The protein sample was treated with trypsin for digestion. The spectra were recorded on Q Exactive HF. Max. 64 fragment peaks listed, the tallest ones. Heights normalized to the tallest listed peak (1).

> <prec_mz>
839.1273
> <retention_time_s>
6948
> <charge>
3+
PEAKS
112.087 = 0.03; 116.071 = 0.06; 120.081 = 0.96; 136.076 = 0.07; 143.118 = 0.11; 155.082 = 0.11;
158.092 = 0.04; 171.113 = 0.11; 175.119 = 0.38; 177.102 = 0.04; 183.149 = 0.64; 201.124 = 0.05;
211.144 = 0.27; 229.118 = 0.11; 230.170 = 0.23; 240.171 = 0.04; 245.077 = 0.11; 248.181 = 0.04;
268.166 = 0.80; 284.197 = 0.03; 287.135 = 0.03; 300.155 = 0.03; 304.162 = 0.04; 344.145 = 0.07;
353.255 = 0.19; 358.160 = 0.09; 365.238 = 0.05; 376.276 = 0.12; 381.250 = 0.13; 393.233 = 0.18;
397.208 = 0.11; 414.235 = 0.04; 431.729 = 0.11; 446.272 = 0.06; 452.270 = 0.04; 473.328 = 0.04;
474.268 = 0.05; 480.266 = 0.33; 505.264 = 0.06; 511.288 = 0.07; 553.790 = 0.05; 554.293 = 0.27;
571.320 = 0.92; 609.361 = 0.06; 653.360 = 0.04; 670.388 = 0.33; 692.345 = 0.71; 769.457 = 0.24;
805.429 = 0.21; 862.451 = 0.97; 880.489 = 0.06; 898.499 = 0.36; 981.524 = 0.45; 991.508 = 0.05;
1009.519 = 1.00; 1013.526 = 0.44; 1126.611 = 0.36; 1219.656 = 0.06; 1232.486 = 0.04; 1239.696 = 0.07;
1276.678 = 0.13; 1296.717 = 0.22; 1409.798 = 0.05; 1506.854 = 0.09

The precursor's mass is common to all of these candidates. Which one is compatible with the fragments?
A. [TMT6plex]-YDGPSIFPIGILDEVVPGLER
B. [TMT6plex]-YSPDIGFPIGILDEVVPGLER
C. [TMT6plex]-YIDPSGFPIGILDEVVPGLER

Selected: B, [TMT6plex]-YSPDIGFPIGILDEVVPGLER.

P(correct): 0.99
Assignments: 112.087 immonium R-NH3, 120.081 immonium F, 136.076 immonium Y, 143.118 int(IG-CO), 155.082 int(PG), 158.092 y1-NH3, 171.113 int(IG), 175.119 y1, 183.149 int(PI-CO), 201.124 int(DI-CO), 211.144 int(PI), 229.118 int(DI), 230.170 tag ion, 245.077 int(DE), 268.166 int(PIG), 284.197 int(IGI), 287.135 y2-NH3, 300.155 int(GLE), 304.162 y2, 344.145 int(DEV), 358.160 int(LDE), 365.238 a1, 381.250 int(PIGI), 393.233 b1, 397.208 int(PGLE), 452.270 a2, 474.268 y4, 480.266 b2, 554.293 y5-NH3, 571.320 y5, 609.361 int(PIGILD), 653.360 y6-NH3, 670.388 y6, 692.345 b4, 769.457 y7, 805.429 b5, 862.451 b6, 880.489 y8-H2O, 898.499 y8, 981.524 a7, 991.508 b7-H2O, 1009.519 b7, 1013.526 y9, 1126.611 y10, 1219.656 b9, 1239.696 y11, 1276.678 b10, 1296.717 y12, 1409.798 y13, 1506.854 y14